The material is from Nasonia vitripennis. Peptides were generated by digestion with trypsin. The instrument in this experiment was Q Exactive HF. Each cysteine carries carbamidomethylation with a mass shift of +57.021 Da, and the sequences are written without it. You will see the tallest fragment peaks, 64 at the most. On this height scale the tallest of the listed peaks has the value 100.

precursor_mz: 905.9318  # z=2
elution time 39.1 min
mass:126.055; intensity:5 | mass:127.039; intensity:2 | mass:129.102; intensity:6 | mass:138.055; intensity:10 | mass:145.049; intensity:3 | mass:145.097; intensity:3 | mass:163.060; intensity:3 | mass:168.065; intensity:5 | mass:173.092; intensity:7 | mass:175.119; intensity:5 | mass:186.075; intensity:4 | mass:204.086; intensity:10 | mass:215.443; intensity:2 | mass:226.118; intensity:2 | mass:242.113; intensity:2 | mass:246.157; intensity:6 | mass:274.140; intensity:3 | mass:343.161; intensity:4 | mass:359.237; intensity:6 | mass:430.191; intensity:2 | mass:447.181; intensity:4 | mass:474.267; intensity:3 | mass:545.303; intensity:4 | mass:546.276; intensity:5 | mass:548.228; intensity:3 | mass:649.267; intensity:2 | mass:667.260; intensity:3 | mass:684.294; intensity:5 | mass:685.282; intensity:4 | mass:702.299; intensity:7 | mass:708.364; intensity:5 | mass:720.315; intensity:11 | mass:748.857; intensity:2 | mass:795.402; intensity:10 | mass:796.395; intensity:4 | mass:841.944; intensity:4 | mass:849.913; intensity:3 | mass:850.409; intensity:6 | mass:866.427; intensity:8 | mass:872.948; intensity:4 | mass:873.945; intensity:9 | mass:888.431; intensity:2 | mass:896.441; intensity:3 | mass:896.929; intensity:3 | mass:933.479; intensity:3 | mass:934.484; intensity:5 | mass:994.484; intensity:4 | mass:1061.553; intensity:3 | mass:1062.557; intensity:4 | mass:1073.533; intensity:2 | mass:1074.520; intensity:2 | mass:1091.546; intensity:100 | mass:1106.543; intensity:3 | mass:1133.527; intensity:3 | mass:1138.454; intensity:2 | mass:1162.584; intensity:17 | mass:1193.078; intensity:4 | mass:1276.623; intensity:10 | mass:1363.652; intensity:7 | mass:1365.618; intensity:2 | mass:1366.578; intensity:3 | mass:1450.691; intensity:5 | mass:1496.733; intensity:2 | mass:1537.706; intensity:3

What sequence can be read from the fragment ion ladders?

For the precursor at m/z 905.9318 in charge state 2+, the neutral mass is 1809.849 Da.

y ions in order from the C-terminus, measured from water plus a proton (19.018):
y1 175.119: +156.101 = R
y2 246.157: +71.038 = A
y3 359.237: +113.080 = L/I
y4 474.267: +115.030 = D
y5 545.303: +71.036 = A
y6 708.364: +163.061 = Y
y7 795.402: +87.038 = S
y8 866.427: +71.025 = A
y9 994.484: +128.057 = Q
y10 1091.546: +97.062 = P
y11 1162.584: +71.038 = A
y12 1276.623: +114.039 = N
y13 1363.652: +87.029 = S
y14 1450.691: +87.039 = S
y15 1537.706: +87.015 = S
Mass difference, last y ion to MH+: 273.15 = a stretch of undetermined residues

b series (read from the N-terminus; start 1.007, a proton):
b2 173.092: +172.085 = maybe A + T; order not shown
b3 274.140: +101.048 = T
b? 720.315: +446.175 = a stretch of undetermined residues

From these steps alone: <172.085>TSSSNAPQASYADLAR. Read L as L or I.

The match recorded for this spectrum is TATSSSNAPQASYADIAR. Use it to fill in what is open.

Gap 172.085 -> TA (172.085)
The whole peptide comes to 1809.849 Da, against 1809.849 measured.

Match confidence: almost certain
Identified fragments:
145.097	a(2)
173.092	b(2)
175.119	y(1)
226.118	int. PQ
246.157	y(2)
274.140	b(3)
343.161	b(4)-H2O
359.237	y(3)
430.191	b(5)-H2O
474.267	y(4)
545.303	y(5)
546.276	y(10)^2
702.299	b(8)-H2O
708.364	y(6)
720.315	b(8)
795.402	y(7)
866.427	y(8)
896.929	precursor-H2O^2
994.484	y(9)
1073.533	y(10)-H2O
1074.520	y(10)-NH3
1091.546	y(10)
1162.584	y(11)
1276.623	y(12)
1363.652	y(13)
1450.691	y(14)
1537.706	y(15)